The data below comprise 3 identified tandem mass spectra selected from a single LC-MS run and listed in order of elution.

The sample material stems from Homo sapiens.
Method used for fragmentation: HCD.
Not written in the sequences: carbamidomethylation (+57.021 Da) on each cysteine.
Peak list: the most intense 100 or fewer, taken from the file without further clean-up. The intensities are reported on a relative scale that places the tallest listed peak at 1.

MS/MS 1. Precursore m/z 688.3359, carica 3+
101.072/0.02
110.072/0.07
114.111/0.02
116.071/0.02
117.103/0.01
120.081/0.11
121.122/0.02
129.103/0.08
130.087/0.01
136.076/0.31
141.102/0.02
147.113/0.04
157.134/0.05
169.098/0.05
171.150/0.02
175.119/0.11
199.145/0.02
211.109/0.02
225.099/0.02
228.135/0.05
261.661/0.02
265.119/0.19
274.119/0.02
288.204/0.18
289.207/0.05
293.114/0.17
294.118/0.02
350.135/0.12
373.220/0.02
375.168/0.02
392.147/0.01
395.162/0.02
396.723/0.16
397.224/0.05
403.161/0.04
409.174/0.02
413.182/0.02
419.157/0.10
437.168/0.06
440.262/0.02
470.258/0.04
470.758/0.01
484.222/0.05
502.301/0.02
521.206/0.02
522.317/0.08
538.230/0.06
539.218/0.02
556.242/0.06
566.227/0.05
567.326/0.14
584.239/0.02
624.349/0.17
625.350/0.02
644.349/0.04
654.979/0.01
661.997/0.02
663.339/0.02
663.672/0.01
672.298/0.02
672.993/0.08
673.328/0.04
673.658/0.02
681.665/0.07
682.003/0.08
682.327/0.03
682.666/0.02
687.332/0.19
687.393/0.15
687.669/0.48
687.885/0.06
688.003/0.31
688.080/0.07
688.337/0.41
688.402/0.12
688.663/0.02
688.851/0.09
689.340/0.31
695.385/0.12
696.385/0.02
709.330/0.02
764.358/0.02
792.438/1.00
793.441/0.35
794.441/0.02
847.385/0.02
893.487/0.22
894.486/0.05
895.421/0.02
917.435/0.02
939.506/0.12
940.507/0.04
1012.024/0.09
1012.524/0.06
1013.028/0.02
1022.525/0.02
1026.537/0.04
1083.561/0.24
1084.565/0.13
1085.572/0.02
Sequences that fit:
#1 SFEAPRYEGSFPAGPPPTR (prob. 99%)
Chemical formula: C94H135N25O28; Calculated mass: 2061.9908 Da; Precursor mass error: -2.4 ppm; Bond coverage: 9 of 18; Measured neutral mass: 2061.986 Da; Order not fixed by the main ion series: S1-E8, P17-T18
Fragment matches:
120.08	immonium F
136.08	immonium Y
141.10	int(AP-CO)
169.10	int(AP)
175.12	y1
265.12	int(YE-CO)
293.11	int(YE)
294.12	int(YE) 13C
350.14	int(YEG)
373.22	y3
396.72	y8 2+
397.22	y8 2+ 13C
437.17	int(YEGS)
470.26	y9 2+
470.76	y9 2+ 13C
567.33	y5
624.35	y6
625.35	y6 13C
688.34	prec 3+
695.39	y7
696.39	y7 13C
792.44	y8
793.44	y8 13C
794.44	y8 13C2
939.51	y9
940.51	y9 13C
1026.54	y10
1083.56	y11
1084.57	y11 13C
1085.57	y11 13C2

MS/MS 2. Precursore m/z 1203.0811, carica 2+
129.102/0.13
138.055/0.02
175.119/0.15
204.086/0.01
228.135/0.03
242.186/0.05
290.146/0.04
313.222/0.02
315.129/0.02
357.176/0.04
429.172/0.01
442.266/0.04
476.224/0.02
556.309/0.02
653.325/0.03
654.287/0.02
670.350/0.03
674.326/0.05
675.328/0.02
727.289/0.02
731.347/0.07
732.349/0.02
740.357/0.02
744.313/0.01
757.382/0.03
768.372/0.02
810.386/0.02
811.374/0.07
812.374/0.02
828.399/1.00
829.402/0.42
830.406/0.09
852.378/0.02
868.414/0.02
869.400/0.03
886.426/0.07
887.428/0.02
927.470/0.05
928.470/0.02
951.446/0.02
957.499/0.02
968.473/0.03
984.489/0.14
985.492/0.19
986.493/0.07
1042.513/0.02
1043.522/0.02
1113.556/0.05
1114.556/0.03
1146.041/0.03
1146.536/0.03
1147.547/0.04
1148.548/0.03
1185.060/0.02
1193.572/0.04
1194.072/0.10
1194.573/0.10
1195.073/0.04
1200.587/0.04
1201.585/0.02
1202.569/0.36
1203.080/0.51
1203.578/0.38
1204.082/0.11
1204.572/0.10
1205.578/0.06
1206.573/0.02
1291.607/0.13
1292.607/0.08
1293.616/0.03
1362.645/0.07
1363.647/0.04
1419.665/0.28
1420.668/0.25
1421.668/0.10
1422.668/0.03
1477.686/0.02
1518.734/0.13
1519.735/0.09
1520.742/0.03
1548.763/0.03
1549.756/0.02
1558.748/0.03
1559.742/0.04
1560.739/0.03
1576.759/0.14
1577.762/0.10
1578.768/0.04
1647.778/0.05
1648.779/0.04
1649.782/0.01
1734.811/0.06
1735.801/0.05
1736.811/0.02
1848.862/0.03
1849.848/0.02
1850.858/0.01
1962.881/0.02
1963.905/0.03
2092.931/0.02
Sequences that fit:
#1 LKAENNSEVGASGYGVPGPTWDR at M+1 (prob. 90%)
Chemical formula: C104H158N30O36; Calculated mass: 2403.1455 Da; Bond coverage: 21 of 22; Measured neutral mass: 2404.148 Da (M+1 peak); Order not fixed by the main ion series: P19-T20
Fragment matches:
175.12	y1
228.14	int(VGA)
242.19	b2
290.15	y2
313.22	b3
315.13	int(AEN)
357.18	int(EVGA)
429.17	int(AENN)
442.27	b4
476.22	y3
556.31	b5
653.33	b6-NH3
654.29	int(PGPTWD)
670.35	b6
674.33	y5
675.33	y5 13C
731.35	y6
732.35	y6 13C
740.36	b7-NH3
757.38	b7
810.39	y7-H2O
811.37	y7-NH3
812.37	y7-NH3 13C
828.40	y7
829.40	y7 13C
830.41	y7 13C2
868.41	b8-H2O
869.40	b8-NH3
886.43	b8
887.43	b8 13C
927.47	y8
928.47	y8 13C
957.50	a9
968.47	b9-NH3
984.49	y9
985.49	b9
986.49	b9 13C
1042.51	b10
1043.52	b10 13C
1113.56	b11
1114.56	b11 13C
1146.04	y22 2+
1146.54	y22 2+ 13C
1147.55	y10
1148.55	y10 13C
1193.57	prec-H2O 2+
1194.07	prec-NH3 2+
1194.57	prec-NH3 2+ 13C
1195.07	prec-NH3 2+ 13C2
1200.59	b12
1201.59	b12 13C
1291.61	y12
1292.61	y12 13C
1293.62	y12 13C2
1362.65	y13
1363.65	y13 13C
1419.67	y14
1420.67	y14 13C
1421.67	y14 13C2
1422.67	y14 13C3
1477.69	b15
1518.73	y15
1519.74	y15 13C
1520.74	y15 13C2
1548.76	a16
1549.76	a16 13C
1558.75	b16-H2O
1559.74	b16-NH3
1560.74	b16-NH3 13C
1576.76	b16
1577.76	b16 13C
1578.77	b16 13C2
1647.78	y16
1648.78	y16 13C
1649.78	y16 13C2
1734.81	y17
1735.80	y17 13C
1736.81	y17 13C2
1848.86	y18
1962.88	y19

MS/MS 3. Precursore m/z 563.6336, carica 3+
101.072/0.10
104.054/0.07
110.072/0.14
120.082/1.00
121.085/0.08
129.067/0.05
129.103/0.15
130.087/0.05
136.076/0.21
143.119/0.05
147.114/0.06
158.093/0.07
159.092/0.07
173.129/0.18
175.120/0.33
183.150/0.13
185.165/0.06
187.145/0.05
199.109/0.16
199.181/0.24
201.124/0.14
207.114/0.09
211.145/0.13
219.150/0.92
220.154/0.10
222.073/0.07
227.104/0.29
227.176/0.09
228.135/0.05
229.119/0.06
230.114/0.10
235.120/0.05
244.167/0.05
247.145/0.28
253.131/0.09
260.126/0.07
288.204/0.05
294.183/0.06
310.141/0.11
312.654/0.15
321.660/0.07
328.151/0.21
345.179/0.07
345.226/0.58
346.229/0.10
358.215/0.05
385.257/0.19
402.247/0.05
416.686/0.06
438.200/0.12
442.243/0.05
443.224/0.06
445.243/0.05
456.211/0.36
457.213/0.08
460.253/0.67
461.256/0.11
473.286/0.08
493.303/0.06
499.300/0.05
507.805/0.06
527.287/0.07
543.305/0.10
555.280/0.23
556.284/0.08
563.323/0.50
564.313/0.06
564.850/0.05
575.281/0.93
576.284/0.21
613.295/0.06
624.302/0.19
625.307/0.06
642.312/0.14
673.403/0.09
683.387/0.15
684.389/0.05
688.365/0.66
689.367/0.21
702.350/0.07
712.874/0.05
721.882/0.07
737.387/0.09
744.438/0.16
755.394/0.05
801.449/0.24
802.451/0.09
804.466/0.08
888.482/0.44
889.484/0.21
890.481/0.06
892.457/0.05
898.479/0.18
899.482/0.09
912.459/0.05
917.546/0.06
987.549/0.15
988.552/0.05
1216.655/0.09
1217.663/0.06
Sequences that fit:
#1 FVPETQVSLLDN[Deamidated]GLR (prob. 99%)
Chemical formula: C75H121N19O25; Calculated mass: 1687.8781 Da; Precursor mass error: +0.5 ppm; Bond coverage: 11 of 14; Measured neutral mass: 1687.879 Da; Order not fixed by the main ion series: F1-V2, P3-E4, T5-Q6
Fragment matches:
101.07	immonium Q
120.08	immonium F
121.09	immonium F 13C
158.09	y1-NH3
173.13	int(SL-CO)
175.12	y1
199.11	int(PE-CO)
199.18	int(LL-CO)
201.12	int(SL)
219.15	a2
220.15	a2 13C
227.10	int(PE)
227.18	int(LL)
228.14	int(QV)
229.12	int(LD)
230.11	int(TQ)
247.15	b2
288.20	y2
310.14	int(PET-H2O)
328.15	int(PET)
345.23	y3
346.23	y3 13C
442.24	y4-H2O
443.22	y4-NH3
456.21	int(PETQ)
457.21	int(PETQ) 13C
460.25	y4
461.26	y4 13C
555.28	int(PETQV)
556.28	int(PETQV) 13C
575.28	y5
576.28	y5 13C
642.31	int(PETQVS)
688.37	y6
689.37	y6 13C
702.35	b6
712.87	y13-H2O 2+
721.88	y13 2+
801.45	y7
802.45	y7 13C
888.48	y8
889.48	y8 13C
890.48	y8 13C2
987.55	y9
988.55	y9 13C
1216.66	y11
1217.66	y11 13C